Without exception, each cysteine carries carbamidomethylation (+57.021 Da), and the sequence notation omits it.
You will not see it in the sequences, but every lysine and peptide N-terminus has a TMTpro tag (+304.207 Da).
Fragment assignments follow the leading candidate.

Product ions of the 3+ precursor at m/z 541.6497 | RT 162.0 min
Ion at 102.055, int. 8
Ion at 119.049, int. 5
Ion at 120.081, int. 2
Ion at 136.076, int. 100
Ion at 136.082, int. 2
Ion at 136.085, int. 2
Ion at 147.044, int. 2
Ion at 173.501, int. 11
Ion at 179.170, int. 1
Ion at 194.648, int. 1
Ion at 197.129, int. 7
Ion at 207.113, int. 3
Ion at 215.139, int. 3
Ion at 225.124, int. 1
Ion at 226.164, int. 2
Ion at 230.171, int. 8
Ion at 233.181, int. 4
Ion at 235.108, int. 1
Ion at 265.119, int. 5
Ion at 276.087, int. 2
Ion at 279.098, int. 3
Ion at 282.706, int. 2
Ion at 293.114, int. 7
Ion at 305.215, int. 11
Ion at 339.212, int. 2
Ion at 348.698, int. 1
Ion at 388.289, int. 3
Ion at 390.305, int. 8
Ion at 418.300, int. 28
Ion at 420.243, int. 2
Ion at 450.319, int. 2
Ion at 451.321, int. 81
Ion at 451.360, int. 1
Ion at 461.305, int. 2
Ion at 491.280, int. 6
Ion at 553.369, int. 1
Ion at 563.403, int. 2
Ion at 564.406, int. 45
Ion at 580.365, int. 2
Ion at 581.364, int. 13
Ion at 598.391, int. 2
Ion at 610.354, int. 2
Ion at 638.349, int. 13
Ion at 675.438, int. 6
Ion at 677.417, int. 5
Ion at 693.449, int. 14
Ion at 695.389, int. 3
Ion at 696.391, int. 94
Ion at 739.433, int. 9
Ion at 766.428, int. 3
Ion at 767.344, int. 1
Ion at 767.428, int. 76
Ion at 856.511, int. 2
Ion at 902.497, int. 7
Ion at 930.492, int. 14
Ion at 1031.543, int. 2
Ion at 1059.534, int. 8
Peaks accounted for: immonium E (102.055); immonium Y (136.076); int. AY-CO (207.113); y1++ (226.164); int. AY (235.108); int. YE-CO (265.119); int. YD (279.098); y2++ (282.706); int. YE (293.114); cleaved tag (305.215); a1 (390.305); b1 (418.300); y4-NH3++ (420.243); y1 (451.321); a2 (553.369); y2 (564.406); b2 (581.364); y3-H2O (675.438); y3 (693.449); b3 (696.391); a4 (739.433); b4 (767.428); y4 (856.511); a5 (902.497); b5 (930.492); a6 (1031.543); b6 (1059.534)
Top candidate: LYDAYELK
Estimated confidence: high, 99%
Other candidates: -
PTMs: only the fixed ones; Chemical formula: C64[13C]14H121N11[15N]4O21; Theoretical neutral mass: 1621.9213 Da; Bond coverage: 7 of 7; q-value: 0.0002; Organism: Mus musculus

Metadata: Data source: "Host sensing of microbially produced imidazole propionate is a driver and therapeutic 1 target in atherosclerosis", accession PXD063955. Sampled organism(s): Mus musculus. Protease: trypsin. Precursors were fragmented using HCD; instrument: Orbitrap Fusion.